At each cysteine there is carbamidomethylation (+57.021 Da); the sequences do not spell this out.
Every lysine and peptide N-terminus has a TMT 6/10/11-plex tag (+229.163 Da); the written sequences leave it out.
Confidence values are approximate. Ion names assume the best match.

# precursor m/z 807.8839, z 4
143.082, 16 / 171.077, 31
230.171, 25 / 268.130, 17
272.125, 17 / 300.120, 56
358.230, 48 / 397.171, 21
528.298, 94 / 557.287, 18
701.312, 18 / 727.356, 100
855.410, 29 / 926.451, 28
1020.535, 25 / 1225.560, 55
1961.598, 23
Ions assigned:
* 143.082 = int P[Oxidation]G-CO
* 171.077 = int P[Oxidation]G
* 230.171 = whole tag
* 268.130 = int P[Oxidation]GP
* 300.120 = int P[Oxidation]GE
* 358.230 = b2
* 397.171 = int PP[Oxidation]GE
* 528.298 = b4
* 557.287 = y5
* 727.356 = y7
* 855.410 = y9
* 926.451 = y10
* 1020.535 = b10
* 1225.560 = y13
Possible identities:
  GAP[Oxidation]GPPGPSGPQGFTGPP[Oxidation]GEP[Oxidation]GEAGAP[Oxidation]GPMGPR (35%)
Precursor neutral mass: 3227.506 Da

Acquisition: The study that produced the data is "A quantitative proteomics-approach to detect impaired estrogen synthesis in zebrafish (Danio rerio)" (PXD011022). This one is from Danio rerio. Experimental condition: material: testis; time: 21 days exposure. Digest: trypsin. The spectra were recorded on Q Exactive.